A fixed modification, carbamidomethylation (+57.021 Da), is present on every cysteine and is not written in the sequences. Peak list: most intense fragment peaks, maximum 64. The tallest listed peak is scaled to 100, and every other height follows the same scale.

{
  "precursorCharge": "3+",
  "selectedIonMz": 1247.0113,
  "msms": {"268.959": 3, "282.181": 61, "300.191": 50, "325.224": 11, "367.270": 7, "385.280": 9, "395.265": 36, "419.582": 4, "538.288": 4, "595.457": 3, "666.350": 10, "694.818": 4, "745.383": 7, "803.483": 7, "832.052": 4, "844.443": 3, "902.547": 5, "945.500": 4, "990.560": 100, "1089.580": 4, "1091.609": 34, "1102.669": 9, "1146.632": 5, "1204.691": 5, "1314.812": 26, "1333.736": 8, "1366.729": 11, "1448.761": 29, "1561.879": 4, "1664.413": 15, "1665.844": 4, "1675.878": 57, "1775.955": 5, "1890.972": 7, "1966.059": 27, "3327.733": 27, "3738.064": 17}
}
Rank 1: LVSIPVKDHILVFSTEADVNLDELTPKVQEYVK (good, 90%)
Modifications: none
Chemical formula: C171H276N40O53
Calculated mass: 3738.0131 Da
Share of listed intensity explained: 74%
Protein match: Uncharacterized protein (NVIE_025170, A0A060HTJ9)
Position in protein: 83-115
Organism: Nitrososphaera viennensis
Neutral mass: 3738.012 Da
Stretches of unproven order: L1-S3, I4-I10, L11-V12, F13-A17, D18-V19, N20-L21, P26-V28, E30-K33
Fragment matches: 282.181 is b3-18 | 300.191 is b3 | 325.224 is internal-PVK | 395.265 is b4-18 | 538.288 is y4 | 666.350 is y5 | 745.383 is internal-PKVQEY | 945.500 is y16(2+) | 990.560 is y8 | 1091.609 is y9 | 1102.669 is b10 | 1204.691 is y10 | 1314.812 is b12 | 1333.736 is y11 | 1366.729 is b25-17(2+) | 1448.761 is y12 | 1675.878 is y14

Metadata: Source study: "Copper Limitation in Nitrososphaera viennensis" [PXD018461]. Organism: Nitrososphaera viennensis EN76. Recorded for this sample: strain: EN76; material: cells; treatment: copper limitation (TETA chelator); time: 13 days; extract: TRIzol protein extract. Peptides were generated by digestion with trypsin. Measured on Q Exactive Plus. Fragments with a clear isotope pattern were recalculated as singly charged ions.